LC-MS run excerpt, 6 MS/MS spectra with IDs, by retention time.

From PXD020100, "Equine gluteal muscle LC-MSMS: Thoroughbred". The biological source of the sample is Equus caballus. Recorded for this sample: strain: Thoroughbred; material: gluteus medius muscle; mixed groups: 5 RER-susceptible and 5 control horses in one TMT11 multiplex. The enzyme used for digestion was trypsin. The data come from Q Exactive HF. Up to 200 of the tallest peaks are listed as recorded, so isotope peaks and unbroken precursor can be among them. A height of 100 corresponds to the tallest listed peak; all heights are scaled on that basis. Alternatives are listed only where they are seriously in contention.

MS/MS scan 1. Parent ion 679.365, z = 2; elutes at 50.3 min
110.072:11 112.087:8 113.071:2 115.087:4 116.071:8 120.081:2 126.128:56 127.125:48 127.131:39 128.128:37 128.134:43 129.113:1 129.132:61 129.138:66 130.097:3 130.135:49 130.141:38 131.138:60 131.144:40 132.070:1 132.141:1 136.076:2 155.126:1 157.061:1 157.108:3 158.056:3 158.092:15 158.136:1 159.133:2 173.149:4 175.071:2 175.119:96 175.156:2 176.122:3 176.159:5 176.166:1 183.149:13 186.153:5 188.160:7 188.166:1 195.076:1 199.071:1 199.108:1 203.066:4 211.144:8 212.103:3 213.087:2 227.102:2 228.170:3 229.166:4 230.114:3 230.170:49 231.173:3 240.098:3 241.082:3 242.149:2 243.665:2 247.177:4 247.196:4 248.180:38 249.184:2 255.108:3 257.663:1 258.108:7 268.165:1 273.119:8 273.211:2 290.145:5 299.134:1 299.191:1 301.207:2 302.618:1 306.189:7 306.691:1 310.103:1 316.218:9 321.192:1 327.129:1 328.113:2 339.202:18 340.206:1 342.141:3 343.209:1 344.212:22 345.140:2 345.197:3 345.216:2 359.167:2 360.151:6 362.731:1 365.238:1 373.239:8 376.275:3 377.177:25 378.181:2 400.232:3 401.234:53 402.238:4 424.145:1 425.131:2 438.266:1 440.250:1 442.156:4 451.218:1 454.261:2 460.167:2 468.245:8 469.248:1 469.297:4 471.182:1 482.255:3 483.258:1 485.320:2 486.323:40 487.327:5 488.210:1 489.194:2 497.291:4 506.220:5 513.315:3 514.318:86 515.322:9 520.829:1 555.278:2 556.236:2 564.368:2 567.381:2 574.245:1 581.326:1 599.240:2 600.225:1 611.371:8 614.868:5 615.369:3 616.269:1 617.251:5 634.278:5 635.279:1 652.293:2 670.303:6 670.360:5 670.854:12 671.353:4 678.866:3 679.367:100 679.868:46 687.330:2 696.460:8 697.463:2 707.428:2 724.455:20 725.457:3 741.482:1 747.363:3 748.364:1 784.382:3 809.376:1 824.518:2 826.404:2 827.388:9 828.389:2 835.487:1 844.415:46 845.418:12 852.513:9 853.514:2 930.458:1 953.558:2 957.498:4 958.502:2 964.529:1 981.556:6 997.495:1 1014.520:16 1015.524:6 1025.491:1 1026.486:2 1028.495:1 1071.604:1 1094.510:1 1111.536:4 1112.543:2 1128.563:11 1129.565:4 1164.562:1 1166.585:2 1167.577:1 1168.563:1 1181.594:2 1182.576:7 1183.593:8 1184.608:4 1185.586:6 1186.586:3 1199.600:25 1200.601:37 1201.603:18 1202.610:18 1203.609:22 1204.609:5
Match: [TMT6plex]-NGLPIQESDR
Estimated confidence: very strong, 99%
Molecular formula: C54[13C]4H97N16[15N]O20 | Theoretical neutral mass: 1356.7200 Da | Bonds covered: 9 of 9 | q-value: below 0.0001 | Protein: Myosin-binding protein C, slow-type (MYBPC1, A0A3Q2L3W6) | Stretches of unproven order: none
Identified fragments:
112.09,imm R-NH3
126.13,reporter
127.13,reporter
127.13,reporter
128.13,reporter
128.13,reporter
129.11,imm R
129.13,reporter
129.14,reporter
130.14,reporter
130.14,reporter
131.14,reporter
131.14,reporter
132.14,reporter M+1
157.11,y1-H2O
158.09,y1-NH3
175.07,internal SD-CO
175.12,y1
176.12,y1 M+1
183.15,internal LP-CO
203.07,internal SD
211.14,internal LP
230.11,internal QE-CO
230.17,cleaved tag
231.17,cleaved tag M+1
240.10,internal QE-H2O
242.15,internal IQ
258.11,internal QE
268.17,internal GLP
273.12,y2-NH3
290.15,y2
316.22,a1
327.13,internal QES-H2O
339.20,internal PIQ
340.21,internal PIQ M+1
344.21,b1
345.14,internal QES
345.22,b1 M+1
359.17,y3-H2O
360.15,y3-NH3
373.24,a2
377.18,y3
378.18,y3 M+1
401.23,b2
402.24,b2 M+1
460.17,internal QESD
468.25,internal PIQE
469.25,internal PIQE M+1
486.32,a3
487.33,a3 M+1
488.21,y4-H2O
489.19,y4-NH3
497.29,b3-NH3
506.22,y4
514.32,b3
515.32,b3 M+1
555.28,internal PIQES
611.37,b4
616.27,y5-H2O
617.25,y5-NH3
634.28,y5
635.28,y5 M+1
670.30,internal PIQESD
670.36,precursor-H2O 2+
670.85,precursor-NH3 2+
671.35,precursor-NH3 2+ M+1
679.37,precursor 2+
679.87,precursor 2+ M+1
696.46,a5
697.46,a5 M+1
707.43,b5-NH3
724.46,b5
725.46,b5 M+1
747.36,y6
748.36,y6 M+1
824.52,a6
826.40,y7-H2O
827.39,y7-NH3
828.39,y7-NH3 M+1
835.49,b6-NH3
844.42,y7
845.42,y7 M+1
852.51,b6
853.51,b6 M+1
953.56,a7
957.50,y8
958.50,y8 M+1
964.53,b7-NH3
981.56,b7
997.50,y9-NH3
1014.52,y9
1015.52,y9 M+1
1166.59,b9-NH3

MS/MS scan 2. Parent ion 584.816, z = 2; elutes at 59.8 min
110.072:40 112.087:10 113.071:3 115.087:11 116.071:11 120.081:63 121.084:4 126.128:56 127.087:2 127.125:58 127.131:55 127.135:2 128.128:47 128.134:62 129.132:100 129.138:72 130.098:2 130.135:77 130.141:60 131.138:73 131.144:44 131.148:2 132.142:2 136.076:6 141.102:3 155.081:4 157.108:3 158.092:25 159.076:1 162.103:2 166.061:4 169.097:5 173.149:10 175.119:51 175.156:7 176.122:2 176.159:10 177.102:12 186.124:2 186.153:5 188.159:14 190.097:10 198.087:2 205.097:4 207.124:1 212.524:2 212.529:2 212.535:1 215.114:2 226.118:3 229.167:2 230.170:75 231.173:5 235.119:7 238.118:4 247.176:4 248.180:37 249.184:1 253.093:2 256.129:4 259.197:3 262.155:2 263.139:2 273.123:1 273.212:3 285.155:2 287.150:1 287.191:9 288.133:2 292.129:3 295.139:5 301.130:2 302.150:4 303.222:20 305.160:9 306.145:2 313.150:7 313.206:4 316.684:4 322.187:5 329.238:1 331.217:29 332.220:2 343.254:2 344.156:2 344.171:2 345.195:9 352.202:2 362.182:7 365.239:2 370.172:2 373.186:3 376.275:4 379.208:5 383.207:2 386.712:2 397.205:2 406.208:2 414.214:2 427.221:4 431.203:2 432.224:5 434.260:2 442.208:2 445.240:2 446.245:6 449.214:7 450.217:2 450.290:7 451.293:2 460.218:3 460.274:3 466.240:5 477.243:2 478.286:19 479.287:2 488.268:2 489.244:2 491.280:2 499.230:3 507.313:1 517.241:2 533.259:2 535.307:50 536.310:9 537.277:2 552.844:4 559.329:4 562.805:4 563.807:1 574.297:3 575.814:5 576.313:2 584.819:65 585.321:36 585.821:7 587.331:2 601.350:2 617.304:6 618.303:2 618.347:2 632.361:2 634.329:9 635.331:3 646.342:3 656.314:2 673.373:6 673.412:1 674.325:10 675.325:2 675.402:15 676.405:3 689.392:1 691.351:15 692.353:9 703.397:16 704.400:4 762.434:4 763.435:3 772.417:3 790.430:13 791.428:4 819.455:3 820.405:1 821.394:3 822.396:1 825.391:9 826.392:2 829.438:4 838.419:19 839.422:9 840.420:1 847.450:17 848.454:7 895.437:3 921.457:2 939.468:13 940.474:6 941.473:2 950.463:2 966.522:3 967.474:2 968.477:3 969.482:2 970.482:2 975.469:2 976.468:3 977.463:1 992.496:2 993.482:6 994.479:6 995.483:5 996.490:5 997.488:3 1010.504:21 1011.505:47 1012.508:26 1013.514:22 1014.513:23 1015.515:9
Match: [TMT6plex]-TFGPASGFR
Estimated confidence: very strong, 99%
Molecular formula: C51[13C]4H82N13[15N]O14 | Theoretical neutral mass: 1167.6239 Da | Bonds covered: 8 of 8 | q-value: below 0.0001 | Protein: Desmin (DES, A0A3Q2H6B4) | Stretches of unproven order: none
Identified fragments:
112.09,imm R-NH3
120.08,imm F
121.08,imm F M+1
126.13,reporter
127.09,internal GP-CO
127.13,reporter
127.13,reporter
127.14,reporter
128.13,reporter
128.13,reporter
129.13,reporter
129.14,reporter
130.14,reporter
130.14,reporter
131.14,reporter
131.14,reporter
131.15,reporter
132.14,reporter M+1
141.10,internal PA-CO
155.08,internal GP
157.11,y1-H2O
158.09,y1-NH3
159.08,internal AS
169.10,internal PA
175.12,y1
176.12,y1 M+1
177.10,internal FG-CO
205.10,internal FG
226.12,internal GPA
230.17,cleaved tag
231.17,cleaved tag M+1
238.12,internal PAS-H2O
256.13,internal PAS
292.13,internal SGF
302.15,internal FGP
303.22,a1
305.16,y2-NH3
313.15,internal GPAS
322.19,y2
331.22,b1
332.22,b1 M+1
362.18,y3-NH3
373.19,internal FGPA
379.21,y3
449.21,y4-NH3
450.22,y4-NH3 M+1
450.29,a2
451.29,a2 M+1
460.22,internal PASGF
460.27,b2-H2O
466.24,y4
478.29,b2
479.29,b2 M+1
507.31,a3
535.31,b3
536.31,b3 M+1
537.28,y5
575.81,precursor-H2O 2+
576.31,precursor-H2O 2+ M+1
584.82,precursor 2+
585.32,precursor 2+ M+1
585.82,precursor 2+ M+2
617.30,y6-NH3
618.30,y6-NH3 M+1
632.36,b4
634.33,y6
635.33,y6 M+1
674.33,y7-NH3
675.33,y7-NH3 M+1
675.40,a5
676.41,a5 M+1
691.35,y7
692.35,y7 M+1
703.40,b5
704.40,b5 M+1
762.43,a6
763.44,a6 M+1
772.42,b6-H2O
790.43,b6
791.43,b6 M+1
819.46,a7
820.41,y8-H2O
821.39,y8-NH3
822.40,y8-NH3 M+1
829.44,b7-H2O
838.42,y8
839.42,y8 M+1
840.42,y8 M+2
847.45,b7
848.45,b7 M+1

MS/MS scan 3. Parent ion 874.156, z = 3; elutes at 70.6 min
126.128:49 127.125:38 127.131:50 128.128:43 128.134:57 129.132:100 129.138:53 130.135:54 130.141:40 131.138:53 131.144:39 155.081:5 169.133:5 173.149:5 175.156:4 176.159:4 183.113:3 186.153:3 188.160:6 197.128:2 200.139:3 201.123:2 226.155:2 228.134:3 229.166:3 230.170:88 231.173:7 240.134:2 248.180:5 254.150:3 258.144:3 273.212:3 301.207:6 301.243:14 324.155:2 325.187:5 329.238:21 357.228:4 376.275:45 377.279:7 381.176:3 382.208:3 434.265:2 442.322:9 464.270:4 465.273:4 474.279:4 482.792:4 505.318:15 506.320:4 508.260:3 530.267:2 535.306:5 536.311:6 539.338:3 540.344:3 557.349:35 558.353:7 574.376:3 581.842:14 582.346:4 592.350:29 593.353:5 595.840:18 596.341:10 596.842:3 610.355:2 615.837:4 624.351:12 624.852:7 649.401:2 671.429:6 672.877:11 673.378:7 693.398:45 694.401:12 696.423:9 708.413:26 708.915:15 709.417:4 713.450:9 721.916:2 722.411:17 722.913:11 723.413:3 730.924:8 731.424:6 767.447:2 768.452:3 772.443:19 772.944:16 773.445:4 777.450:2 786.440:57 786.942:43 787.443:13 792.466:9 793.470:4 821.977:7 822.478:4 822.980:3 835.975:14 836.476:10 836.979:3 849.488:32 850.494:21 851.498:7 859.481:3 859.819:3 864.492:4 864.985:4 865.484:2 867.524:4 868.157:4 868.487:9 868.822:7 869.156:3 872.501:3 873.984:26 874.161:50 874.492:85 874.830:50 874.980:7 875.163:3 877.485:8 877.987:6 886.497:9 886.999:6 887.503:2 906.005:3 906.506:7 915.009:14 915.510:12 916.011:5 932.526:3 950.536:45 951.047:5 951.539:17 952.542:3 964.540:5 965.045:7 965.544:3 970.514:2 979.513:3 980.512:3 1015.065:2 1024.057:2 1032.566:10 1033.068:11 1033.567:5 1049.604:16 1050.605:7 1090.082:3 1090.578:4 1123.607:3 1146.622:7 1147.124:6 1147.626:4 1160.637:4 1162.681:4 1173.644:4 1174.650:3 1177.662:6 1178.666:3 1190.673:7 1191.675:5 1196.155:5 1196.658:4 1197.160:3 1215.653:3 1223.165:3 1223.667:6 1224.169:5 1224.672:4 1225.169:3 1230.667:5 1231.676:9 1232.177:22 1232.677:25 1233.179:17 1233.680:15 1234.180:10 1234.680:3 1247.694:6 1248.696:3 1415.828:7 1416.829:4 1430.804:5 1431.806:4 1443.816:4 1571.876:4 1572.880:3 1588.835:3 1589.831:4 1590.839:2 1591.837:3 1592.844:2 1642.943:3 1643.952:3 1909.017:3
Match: [TMT6plex]-VLDRPGPPEGPVQVTGVTSEK[TMT6plex]
Estimated confidence: very strong, 99%
Molecular formula: C110[13C]8H196N28[15N]2O36 | Theoretical neutral mass: 2619.4638 Da | Bonds covered: 18 of 20 | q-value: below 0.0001 | Protein: Titin (TTN, A0A5F5PKC5) | Stretches of unproven order: P5-G6, P8-E9
Identified fragments:
126.13,reporter
127.13,reporter
127.13,reporter
128.13,reporter
128.13,reporter
129.13,reporter
129.14,reporter
130.14,reporter
130.14,reporter
131.14,reporter
131.14,reporter
155.08,internal PG
169.13,internal PV-CO
183.11,internal VT-H2O
197.13,internal PV
200.14,internal VQ-CO
201.12,internal VT
228.13,internal VQ
230.17,cleaved tag
231.17,cleaved tag M+1
240.13,internal VTG-H2O
254.15,internal GPV
258.14,internal VTG
301.24,a1
324.16,internal PPE
325.19,internal PVQ
329.24,b1
357.23,b4 2+
376.28,y1
377.28,y1 M+1
381.18,internal GPPE
382.21,internal GPVQ
434.27,b6 2+
442.32,b2
474.28,b7-NH3 2+
482.79,b7 2+
505.32,y2
506.32,y2 M+1
539.34,b3-H2O
557.35,b3
558.35,b3 M+1
592.35,y3
593.35,y3 M+1
595.84,b9 2+
596.34,b9 2+ M+1
596.84,b9 2+ M+2
615.84,b10-NH3 2+
624.35,b10 2+
624.85,b10 2+ M+1
672.88,b11 2+
673.38,b11 2+ M+1
693.40,y4
694.40,y4 M+1
696.42,b4-NH3
713.45,b4
722.41,b12 2+
722.91,b12 2+ M+1
723.41,b12 2+ M+2
786.44,b13 2+
786.94,b13 2+ M+1
787.44,b13 2+ M+2
792.47,y5
793.47,y5 M+1
835.98,b14 2+
836.48,b14 2+ M+1
836.98,b14 2+ M+2
849.49,y6
850.49,y6 M+1
851.50,y6 M+2
867.52,b6
868.16,precursor-H2O 3+
868.49,precursor-NH3 3+
868.82,precursor-NH3 3+ M+1
869.16,precursor-NH3 3+ M+2
874.16,precursor 3+
874.49,precursor 3+ M+1
874.83,precursor 3+ M+2
875.16,precursor 3+ M+3
877.49,y15 2+
877.99,y15 2+ M+1
886.50,b15 2+
887.00,b15 2+ M+1
887.50,b15 2+ M+2
915.01,b16 2+
915.51,b16 2+ M+1
916.01,b16 2+ M+2
932.53,y7-H2O
950.54,y7
951.54,y7 M+1
952.54,y7 M+2
964.54,b17 2+
965.05,b17 2+ M+1
965.54,b17 2+ M+2
1015.07,b18 2+
1024.06,y18-NH3 2+
1032.57,y18 2+
1033.07,y18 2+ M+1
1033.57,y18 2+ M+2
1049.60,y8
1050.61,y8 M+1
1090.08,y19 2+
1090.58,y19 2+ M+1
1146.62,y20 2+
1147.12,y20 2+ M+1
1147.63,y20 2+ M+2
1160.64,y9-NH3
1162.68,a9
1173.64,b9-NH3
1174.65,b9-NH3 M+1
1177.66,y9
1178.67,y9 M+1
1190.67,b9
1191.68,b9 M+1
1230.67,b10-NH3
1247.69,b10
1248.70,b10 M+1
1415.83,a12
1416.83,a12 M+1
1430.80,y12
1431.81,y12 M+1
1443.82,b12
1571.88,b13
1572.88,b13 M+1

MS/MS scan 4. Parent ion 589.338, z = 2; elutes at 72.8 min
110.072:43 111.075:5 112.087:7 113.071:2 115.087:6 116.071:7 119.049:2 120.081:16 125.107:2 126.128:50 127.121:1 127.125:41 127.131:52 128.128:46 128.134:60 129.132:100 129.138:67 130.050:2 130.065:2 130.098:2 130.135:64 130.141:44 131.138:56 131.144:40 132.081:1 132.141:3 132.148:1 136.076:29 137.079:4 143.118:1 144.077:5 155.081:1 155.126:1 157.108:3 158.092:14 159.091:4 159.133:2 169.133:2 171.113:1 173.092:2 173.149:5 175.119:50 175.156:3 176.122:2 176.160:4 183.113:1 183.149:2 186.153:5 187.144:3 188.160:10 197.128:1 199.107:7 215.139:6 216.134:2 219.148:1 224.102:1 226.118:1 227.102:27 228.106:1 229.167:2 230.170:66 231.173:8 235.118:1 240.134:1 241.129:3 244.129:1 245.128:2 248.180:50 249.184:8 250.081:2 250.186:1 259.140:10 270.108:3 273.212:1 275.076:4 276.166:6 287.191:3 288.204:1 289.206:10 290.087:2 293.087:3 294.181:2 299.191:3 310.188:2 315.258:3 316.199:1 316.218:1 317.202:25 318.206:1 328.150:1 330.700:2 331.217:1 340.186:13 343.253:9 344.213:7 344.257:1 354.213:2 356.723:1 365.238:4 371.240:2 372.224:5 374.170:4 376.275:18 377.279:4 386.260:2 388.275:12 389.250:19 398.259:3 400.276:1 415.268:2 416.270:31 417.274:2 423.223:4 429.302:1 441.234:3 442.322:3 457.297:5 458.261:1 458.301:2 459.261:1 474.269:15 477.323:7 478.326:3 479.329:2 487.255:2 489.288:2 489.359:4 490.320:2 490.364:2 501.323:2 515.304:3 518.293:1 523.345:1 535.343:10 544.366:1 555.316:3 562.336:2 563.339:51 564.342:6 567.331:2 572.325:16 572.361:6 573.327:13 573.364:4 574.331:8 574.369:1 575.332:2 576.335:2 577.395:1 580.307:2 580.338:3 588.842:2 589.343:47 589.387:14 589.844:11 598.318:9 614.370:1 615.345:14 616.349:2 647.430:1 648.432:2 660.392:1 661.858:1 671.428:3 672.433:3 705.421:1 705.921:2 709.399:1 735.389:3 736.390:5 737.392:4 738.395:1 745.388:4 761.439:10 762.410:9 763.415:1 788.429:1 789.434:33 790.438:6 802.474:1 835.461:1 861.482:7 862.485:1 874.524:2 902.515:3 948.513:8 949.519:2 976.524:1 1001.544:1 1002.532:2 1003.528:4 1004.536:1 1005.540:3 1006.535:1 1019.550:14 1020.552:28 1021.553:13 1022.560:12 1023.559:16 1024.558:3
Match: [TMT6plex]-SVFPELTR
Estimated confidence: very strong, 99%
Molecular formula: C51[13C]4H89N12[15N]O15 | Theoretical neutral mass: 1176.6706 Da | Bonds covered: 7 of 7 | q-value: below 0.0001 | Protein: Titin (TTN, A0A5F5PKC5) | Stretches of unproven order: none
Identified fragments:
112.09,imm R-NH3
120.08,imm F
126.13,reporter
127.12,reporter
127.13,reporter
127.13,reporter
128.13,reporter
128.13,reporter
129.13,reporter
129.14,reporter
130.14,reporter
130.14,reporter
131.14,reporter
131.14,reporter
132.14,reporter M+1
132.15,reporter M+1
157.11,y1-H2O
158.09,y1-NH3
175.12,y1
176.12,y1 M+1
230.17,cleaved tag
231.17,cleaved tag M+1
259.14,y2-NH3
276.17,y2
289.21,a1
317.20,b1
318.21,b1 M+1
340.19,internal PEL
371.24,y3-H2O
372.22,y3-NH3
374.17,internal FPE
388.28,a2
389.25,y3
398.26,b2-H2O
416.27,b2
417.27,b2 M+1
441.23,internal PELT
487.26,internal FPEL
518.29,y4
535.34,a3
563.34,b3
564.34,b3 M+1
580.34,precursor-H2O 2+
589.34,precursor 2+
589.84,precursor 2+ M+1
598.32,y5-NH3
615.35,y5
616.35,y5 M+1
660.39,b4
745.39,y6-NH3
761.44,a5
762.41,y6
763.42,y6 M+1
789.43,b5
790.44,b5 M+1
861.48,y7
862.49,y7 M+1
874.52,a6
902.52,b6

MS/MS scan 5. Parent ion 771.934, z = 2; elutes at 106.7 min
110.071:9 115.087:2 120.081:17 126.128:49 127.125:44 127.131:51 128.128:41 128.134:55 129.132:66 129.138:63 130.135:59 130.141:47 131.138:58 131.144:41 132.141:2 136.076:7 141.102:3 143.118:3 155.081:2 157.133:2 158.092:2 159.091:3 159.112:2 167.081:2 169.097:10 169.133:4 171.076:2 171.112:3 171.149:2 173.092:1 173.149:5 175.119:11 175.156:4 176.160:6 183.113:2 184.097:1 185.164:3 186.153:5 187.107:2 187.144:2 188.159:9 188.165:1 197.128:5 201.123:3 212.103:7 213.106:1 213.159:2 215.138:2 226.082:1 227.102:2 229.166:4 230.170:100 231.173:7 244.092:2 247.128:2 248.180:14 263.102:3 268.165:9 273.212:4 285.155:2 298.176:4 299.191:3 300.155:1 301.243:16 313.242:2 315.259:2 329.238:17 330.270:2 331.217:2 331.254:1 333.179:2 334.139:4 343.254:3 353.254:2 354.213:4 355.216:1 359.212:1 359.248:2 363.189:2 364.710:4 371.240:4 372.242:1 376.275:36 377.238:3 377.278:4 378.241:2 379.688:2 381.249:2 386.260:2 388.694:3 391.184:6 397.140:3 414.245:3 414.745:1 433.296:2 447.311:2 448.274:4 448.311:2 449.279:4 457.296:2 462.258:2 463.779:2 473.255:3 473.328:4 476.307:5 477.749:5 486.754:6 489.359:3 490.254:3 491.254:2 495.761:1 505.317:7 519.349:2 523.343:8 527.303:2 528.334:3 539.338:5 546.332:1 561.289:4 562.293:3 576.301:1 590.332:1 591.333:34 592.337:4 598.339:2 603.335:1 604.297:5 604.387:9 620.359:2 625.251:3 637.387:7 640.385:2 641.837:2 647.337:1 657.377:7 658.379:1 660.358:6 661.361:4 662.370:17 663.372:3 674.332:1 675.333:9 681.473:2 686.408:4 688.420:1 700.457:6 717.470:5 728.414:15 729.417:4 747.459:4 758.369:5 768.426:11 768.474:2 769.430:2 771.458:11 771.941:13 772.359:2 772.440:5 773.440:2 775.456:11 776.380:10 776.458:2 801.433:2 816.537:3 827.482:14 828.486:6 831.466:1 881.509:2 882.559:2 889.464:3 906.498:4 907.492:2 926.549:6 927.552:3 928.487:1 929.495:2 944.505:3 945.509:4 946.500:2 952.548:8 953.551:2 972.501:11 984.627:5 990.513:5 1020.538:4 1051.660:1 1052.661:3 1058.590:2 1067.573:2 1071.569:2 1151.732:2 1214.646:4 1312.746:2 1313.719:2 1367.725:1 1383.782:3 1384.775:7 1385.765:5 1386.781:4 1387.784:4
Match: [TMT6plex]-VFDAIMNFK[TMT6plex]
Estimated confidence: very strong, 99%
Molecular formula: C67[13C]8H117N13[15N]2O17S | Theoretical neutral mass: 1541.8682 Da | Bonds covered: 8 of 8 | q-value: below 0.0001 | Protein: Elongation factor 2 (EEF2, A0A3Q2IB08) | Stretches of unproven order: none
Identified fragments:
120.08,imm F
126.13,reporter
127.13,reporter
127.13,reporter
128.13,reporter
128.13,reporter
129.13,reporter
129.14,reporter
130.14,reporter
130.14,reporter
131.14,reporter
131.14,reporter
132.14,reporter M+1
230.17,cleaved tag
231.17,cleaved tag M+1
300.16,internal DAI
301.24,a1
329.24,b1
334.14,internal FDA
359.25,y1-NH3
376.28,y1
377.28,y1 M+1
476.31,b2
523.34,y2
591.33,b3
592.34,b3 M+1
620.36,y3-NH3
637.39,y3
662.37,b4
663.37,b4 M+1
747.46,a5
768.43,y4
769.43,y4 M+1
771.94,precursor 2+
772.44,precursor 2+ M+1
775.46,b5
776.46,b5 M+1
881.51,y5
906.50,b6
952.55,y6
953.55,y6 M+1
1020.54,b7
1067.57,y7
1214.65,y8
Probable second peptide in the scan: [TMT6plex]-ENMATLTVLEPAVIVEK[TMT6plex] (3+), giving b2 473.26, y2 505.32, b3 604.30, y3 604.39, b4 675.33, y4 717.47, b5 776.38, y5 816.54, b6 889.46, y7 984.63, b7 990.51

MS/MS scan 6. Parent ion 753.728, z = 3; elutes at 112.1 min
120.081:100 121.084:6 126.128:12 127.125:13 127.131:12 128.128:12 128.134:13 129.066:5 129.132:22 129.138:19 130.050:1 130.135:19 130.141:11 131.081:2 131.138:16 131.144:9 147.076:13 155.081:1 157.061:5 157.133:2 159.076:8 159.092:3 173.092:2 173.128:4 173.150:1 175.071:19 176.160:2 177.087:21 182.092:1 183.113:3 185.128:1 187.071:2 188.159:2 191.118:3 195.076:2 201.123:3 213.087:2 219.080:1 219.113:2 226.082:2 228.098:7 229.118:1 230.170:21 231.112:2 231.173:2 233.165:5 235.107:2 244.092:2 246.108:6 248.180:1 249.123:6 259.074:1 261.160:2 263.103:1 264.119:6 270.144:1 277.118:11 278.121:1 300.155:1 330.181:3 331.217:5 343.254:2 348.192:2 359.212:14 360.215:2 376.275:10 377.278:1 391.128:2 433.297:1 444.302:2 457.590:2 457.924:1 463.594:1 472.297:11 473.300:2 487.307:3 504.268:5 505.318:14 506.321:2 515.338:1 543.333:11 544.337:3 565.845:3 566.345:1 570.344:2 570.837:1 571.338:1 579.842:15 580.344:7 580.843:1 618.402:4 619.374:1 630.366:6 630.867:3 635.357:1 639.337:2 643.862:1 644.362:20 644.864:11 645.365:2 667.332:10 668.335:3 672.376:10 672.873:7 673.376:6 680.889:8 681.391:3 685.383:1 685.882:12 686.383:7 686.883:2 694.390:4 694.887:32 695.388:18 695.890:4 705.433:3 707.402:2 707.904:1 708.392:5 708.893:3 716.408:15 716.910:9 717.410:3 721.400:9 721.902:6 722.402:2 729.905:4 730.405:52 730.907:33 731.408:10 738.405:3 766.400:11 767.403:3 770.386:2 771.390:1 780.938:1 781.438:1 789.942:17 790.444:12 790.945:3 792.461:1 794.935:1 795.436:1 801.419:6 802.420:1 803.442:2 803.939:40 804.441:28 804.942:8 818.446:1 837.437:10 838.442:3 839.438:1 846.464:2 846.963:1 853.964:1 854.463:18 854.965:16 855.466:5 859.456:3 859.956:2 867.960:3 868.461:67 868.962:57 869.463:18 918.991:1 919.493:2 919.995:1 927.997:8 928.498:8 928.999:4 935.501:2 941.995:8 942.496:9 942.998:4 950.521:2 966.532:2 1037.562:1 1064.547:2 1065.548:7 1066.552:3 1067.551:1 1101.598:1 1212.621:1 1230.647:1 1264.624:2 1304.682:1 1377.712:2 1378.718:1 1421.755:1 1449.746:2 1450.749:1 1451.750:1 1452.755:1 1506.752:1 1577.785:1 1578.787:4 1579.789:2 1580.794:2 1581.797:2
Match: [TMT6plex]-ELAEEK[TMT6plex]ETAFEFLSSA
Estimated confidence: very strong, 99%
Molecular formula: C96[13C]8H161N19[15N]2O34 | Theoretical neutral mass: 2258.1724 Da | Bonds covered: 14 of 15 | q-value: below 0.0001 | Stretches of unproven order: S15-A16
Identified fragments:
120.08,imm F
121.08,imm F M+1
126.13,reporter
127.13,reporter
127.13,reporter
128.13,reporter
128.13,reporter
129.13,reporter
129.14,reporter
130.14,reporter
130.14,reporter
131.14,reporter
131.14,reporter
147.08,internal SS-CO
155.08,internal TA-H2O
157.06,internal SS-H2O
157.13,internal LA-CO
159.08,y2-H2O
173.09,internal TA
173.13,internal LS-CO
175.07,internal SS
177.09,y2
183.11,internal LS-H2O
185.13,internal LA
191.12,internal AF-CO
201.12,internal LS
219.11,internal AF
230.17,cleaved tag
231.17,cleaved tag M+1
233.17,internal FL-CO
246.11,y3-H2O
249.12,internal FE-CO
261.16,internal FL
264.12,y3
277.12,internal FE
278.12,internal FE M+1
330.18,internal FLS-H2O
331.22,a1
348.19,internal FLS
359.21,b1
360.22,b1 M+1
444.30,a2
472.30,b2
473.30,b2 M+1
487.31,internal EK[TMT6plex]
515.34,a3
543.33,b3
544.34,b3 M+1
570.84,b6-H2O 2+
571.34,b6-H2O 2+ M+1
579.84,b6 2+
580.34,b6 2+ M+1
580.84,b6 2+ M+2
635.36,b7-H2O 2+
644.36,b7 2+
644.86,b7 2+ M+1
645.37,b7 2+ M+2
672.38,b4
673.38,b4 M+1
685.88,b8-H2O 2+
686.38,b8-H2O 2+ M+1
686.88,b8-H2O 2+ M+2
694.89,b8 2+
695.39,b8 2+ M+1
695.89,b8 2+ M+2
721.40,b9-H2O 2+
721.90,b9-H2O 2+ M+1
722.40,b9-H2O 2+ M+2
730.41,b9 2+
730.91,b9 2+ M+1
731.41,b9 2+ M+2
794.94,b10-H2O 2+
795.44,b10-H2O 2+ M+1
801.42,b5
802.42,b5 M+1
803.94,b10 2+
804.44,b10 2+ M+1
804.94,b10 2+ M+2
859.46,b11-H2O 2+
859.96,b11-H2O 2+ M+1
868.46,b11 2+
868.96,b11 2+ M+1
869.46,b11 2+ M+2
942.00,b12 2+
942.50,b12 2+ M+1
943.00,b12 2+ M+2